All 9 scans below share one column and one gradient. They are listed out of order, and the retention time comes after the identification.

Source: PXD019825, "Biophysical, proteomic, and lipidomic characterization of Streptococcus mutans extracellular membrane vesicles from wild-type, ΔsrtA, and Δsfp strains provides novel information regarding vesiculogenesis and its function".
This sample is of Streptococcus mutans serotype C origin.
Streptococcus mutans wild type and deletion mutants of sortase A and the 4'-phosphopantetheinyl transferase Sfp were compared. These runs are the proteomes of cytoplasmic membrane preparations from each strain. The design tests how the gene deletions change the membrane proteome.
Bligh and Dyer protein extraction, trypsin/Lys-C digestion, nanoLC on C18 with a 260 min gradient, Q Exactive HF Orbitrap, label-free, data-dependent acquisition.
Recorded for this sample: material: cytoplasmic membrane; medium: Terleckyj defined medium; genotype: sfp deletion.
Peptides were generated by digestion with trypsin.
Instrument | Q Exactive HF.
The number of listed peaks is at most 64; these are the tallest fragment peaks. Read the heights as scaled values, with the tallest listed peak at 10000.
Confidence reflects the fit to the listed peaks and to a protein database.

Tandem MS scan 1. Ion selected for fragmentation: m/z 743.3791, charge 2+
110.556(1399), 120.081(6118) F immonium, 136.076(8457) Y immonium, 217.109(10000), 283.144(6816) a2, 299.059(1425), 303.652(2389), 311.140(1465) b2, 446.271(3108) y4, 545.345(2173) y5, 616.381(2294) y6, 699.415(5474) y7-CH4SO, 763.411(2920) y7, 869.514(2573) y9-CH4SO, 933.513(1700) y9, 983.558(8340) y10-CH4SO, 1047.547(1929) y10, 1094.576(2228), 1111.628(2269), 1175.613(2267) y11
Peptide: YFQNGIM[Oxidation]AVGLTR
Probability: 0.99
Retention time: 63.3 min

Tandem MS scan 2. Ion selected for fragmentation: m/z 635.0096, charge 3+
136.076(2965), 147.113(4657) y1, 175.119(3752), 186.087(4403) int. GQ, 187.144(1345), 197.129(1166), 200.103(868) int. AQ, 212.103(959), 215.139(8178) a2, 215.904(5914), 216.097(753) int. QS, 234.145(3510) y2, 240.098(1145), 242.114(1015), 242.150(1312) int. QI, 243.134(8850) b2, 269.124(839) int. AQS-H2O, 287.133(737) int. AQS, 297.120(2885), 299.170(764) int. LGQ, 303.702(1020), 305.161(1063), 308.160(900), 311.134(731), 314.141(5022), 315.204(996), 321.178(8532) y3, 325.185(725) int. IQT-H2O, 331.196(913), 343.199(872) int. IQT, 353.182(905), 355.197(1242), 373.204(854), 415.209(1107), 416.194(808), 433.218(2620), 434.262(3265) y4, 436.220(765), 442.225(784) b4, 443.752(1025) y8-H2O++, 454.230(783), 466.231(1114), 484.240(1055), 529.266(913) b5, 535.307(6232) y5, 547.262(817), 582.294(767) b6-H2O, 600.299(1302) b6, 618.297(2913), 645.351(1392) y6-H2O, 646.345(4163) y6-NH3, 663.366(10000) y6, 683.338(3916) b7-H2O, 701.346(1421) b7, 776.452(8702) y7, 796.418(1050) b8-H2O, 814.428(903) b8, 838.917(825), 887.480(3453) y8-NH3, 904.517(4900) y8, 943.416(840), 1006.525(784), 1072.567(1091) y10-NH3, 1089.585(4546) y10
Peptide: LEAQSATLGQQIQTLSSK
Probability: 0.99
Retention time: 65.8 min

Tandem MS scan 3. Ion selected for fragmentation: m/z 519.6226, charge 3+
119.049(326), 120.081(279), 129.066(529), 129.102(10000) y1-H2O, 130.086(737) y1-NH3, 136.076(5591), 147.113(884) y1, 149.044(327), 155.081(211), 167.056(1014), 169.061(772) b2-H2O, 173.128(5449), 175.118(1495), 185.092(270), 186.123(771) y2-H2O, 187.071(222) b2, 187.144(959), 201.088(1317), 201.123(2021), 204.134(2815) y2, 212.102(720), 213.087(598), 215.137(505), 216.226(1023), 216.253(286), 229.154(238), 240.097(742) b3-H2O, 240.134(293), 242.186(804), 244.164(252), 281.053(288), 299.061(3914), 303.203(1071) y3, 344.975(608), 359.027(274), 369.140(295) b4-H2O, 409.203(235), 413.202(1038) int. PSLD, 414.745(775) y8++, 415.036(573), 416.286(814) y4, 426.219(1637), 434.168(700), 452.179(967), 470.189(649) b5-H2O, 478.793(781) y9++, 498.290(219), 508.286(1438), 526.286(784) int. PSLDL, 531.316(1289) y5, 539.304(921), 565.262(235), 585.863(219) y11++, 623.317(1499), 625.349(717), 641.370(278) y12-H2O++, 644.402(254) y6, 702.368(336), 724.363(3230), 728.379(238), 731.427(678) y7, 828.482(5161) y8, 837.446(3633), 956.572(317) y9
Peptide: EGAETLKPSLDLVGK
Probability: 0.99
Retention time: 56.2 min

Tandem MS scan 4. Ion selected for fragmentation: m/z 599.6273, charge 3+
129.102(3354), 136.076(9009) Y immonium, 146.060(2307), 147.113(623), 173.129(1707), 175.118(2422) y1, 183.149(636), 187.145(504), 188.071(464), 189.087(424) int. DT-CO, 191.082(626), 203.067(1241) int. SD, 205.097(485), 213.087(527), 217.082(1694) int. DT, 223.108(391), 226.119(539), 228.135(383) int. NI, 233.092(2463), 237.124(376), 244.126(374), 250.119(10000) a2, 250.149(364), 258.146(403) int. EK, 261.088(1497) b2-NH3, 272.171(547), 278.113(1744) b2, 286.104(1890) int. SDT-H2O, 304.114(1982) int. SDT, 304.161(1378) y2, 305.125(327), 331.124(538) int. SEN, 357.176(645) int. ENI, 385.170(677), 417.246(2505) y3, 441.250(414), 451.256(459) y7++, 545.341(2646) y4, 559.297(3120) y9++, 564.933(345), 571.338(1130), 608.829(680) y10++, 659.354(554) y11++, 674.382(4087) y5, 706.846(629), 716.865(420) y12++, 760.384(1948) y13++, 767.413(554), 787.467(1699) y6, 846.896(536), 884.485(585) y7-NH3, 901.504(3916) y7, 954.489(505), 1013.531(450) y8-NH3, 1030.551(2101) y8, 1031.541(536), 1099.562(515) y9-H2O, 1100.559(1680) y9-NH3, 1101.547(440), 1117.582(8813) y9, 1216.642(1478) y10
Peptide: NYSDTVSENIEKLER
Probability: 0.99
Retention time: 66.1 min

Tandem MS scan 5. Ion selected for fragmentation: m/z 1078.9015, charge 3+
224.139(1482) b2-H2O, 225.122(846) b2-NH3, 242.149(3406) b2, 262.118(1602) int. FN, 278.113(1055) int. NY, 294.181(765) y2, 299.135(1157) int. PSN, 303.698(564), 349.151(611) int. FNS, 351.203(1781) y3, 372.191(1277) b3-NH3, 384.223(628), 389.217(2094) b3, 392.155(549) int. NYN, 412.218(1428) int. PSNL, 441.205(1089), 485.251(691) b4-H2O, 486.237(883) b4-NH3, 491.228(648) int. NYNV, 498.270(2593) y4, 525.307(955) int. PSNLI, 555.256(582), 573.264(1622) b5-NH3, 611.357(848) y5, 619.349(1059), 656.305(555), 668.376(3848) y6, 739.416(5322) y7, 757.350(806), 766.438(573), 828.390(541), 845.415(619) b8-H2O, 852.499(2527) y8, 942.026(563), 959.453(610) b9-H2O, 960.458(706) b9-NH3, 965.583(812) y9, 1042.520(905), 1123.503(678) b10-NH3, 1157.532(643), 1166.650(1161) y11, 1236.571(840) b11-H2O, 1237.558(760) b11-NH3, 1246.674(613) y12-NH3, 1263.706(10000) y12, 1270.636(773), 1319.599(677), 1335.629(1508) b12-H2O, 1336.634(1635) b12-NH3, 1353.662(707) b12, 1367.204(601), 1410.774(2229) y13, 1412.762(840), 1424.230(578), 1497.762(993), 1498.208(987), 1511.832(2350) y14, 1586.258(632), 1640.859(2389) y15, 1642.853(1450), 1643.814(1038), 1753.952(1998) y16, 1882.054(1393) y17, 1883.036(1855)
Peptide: QLFNSTTANYNVKLETFPSNLIAGLFGFK
Probability: 0.99
Retention time: 141.7 min

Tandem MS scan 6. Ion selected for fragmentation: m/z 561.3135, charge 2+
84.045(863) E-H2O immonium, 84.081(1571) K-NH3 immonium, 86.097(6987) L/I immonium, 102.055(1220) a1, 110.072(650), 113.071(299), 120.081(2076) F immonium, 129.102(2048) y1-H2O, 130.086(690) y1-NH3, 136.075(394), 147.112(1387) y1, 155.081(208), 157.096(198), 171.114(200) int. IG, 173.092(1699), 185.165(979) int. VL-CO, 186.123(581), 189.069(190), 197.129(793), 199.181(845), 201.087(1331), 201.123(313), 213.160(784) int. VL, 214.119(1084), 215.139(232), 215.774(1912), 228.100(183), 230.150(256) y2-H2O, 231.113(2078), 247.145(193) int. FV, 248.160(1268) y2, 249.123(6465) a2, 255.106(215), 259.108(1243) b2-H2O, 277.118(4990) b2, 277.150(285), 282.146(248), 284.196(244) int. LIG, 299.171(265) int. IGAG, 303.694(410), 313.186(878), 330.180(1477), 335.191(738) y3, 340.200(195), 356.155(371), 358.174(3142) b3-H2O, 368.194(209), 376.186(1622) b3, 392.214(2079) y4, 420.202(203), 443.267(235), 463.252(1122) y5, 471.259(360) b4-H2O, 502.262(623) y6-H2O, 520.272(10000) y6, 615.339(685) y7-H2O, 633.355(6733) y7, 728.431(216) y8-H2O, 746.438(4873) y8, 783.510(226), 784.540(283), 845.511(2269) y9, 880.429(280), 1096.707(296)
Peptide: EFVLIGAGSTK
Probability: 0.99
Retention time: 57.6 min

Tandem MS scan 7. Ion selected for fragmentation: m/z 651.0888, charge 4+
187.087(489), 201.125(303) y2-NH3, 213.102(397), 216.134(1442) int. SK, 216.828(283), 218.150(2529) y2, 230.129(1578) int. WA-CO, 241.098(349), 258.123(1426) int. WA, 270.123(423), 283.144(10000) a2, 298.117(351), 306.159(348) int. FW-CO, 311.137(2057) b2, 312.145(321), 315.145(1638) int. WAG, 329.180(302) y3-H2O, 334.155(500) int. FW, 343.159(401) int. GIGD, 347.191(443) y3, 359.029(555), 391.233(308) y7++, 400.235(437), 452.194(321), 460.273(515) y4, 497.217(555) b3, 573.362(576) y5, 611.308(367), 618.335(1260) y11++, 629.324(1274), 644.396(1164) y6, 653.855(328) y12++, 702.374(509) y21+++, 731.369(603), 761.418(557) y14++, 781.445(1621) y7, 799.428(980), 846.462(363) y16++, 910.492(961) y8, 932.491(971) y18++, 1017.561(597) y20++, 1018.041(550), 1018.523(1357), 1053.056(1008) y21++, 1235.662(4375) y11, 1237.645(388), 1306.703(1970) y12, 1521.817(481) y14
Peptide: YFWAGIGDGISKAPEVEHAILEAK
Probability: 0.99
Retention time: 99.8 min

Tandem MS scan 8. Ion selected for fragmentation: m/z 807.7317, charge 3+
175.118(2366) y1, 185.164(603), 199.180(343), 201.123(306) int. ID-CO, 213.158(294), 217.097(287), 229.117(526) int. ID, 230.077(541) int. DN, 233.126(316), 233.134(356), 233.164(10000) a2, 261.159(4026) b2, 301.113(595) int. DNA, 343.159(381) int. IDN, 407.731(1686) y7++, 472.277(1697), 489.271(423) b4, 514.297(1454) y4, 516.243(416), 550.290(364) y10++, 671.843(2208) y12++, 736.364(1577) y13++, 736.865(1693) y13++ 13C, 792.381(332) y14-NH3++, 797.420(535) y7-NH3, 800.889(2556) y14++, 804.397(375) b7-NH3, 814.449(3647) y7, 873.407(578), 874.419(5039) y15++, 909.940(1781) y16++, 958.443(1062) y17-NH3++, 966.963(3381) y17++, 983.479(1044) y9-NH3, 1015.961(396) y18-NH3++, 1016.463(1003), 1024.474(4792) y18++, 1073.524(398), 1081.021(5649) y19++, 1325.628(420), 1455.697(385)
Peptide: FIIDNAFEEGWVADSGRPIER
Probability: 0.99
Retention time: 96.9 min

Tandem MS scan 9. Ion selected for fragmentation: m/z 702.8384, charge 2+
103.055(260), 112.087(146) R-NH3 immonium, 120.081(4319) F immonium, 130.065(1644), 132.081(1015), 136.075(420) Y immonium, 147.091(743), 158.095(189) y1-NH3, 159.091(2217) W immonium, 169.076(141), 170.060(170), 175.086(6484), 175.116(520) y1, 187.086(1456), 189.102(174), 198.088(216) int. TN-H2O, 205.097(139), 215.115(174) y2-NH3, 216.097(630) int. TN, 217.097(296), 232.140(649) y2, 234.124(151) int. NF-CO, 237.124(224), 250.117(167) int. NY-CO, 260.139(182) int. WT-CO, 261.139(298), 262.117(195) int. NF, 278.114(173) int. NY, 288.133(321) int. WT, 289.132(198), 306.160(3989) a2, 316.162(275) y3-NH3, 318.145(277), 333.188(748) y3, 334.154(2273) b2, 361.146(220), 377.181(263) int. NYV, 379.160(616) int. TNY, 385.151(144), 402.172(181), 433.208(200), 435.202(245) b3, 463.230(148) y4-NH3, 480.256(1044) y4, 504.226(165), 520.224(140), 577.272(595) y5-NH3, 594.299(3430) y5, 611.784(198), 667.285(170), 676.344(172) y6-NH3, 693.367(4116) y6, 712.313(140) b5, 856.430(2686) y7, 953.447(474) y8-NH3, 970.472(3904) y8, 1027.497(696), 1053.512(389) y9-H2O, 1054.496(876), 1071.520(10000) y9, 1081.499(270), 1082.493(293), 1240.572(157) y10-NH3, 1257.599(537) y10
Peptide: FWTNYVNFTGR
Probability: 0.99
Retention time: 84.9 min